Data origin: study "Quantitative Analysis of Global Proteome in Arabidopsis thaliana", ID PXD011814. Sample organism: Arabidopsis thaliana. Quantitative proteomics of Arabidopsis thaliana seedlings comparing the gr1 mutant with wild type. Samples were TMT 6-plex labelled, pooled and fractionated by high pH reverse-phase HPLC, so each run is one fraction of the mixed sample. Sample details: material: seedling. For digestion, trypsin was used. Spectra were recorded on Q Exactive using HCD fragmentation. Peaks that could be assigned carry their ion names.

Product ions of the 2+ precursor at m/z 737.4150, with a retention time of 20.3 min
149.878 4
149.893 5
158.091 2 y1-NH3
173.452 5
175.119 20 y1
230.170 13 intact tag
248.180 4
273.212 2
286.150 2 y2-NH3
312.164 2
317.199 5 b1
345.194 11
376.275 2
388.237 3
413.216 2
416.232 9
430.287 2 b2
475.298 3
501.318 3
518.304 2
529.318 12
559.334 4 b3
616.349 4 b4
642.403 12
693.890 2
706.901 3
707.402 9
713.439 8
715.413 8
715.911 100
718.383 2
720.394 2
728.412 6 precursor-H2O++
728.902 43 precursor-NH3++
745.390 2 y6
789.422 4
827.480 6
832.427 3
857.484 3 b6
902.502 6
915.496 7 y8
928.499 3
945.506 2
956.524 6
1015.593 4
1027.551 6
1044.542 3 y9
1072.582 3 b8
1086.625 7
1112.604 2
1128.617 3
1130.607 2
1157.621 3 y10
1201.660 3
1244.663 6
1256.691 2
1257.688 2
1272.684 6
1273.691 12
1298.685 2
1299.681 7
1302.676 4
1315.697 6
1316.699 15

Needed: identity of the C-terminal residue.
R, that is, arginine.

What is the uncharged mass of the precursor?
Using (m/z − 1.00728) × 2, the mass is 1472.815 Da.

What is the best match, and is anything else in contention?
[+229.1629]-SLEGLQTNVQR [0.99]

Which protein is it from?
Large ribosomal subunit protein eL13z (RPL13B, P41127), residues 104 to 114 (other genes whose proteins hold it: 2).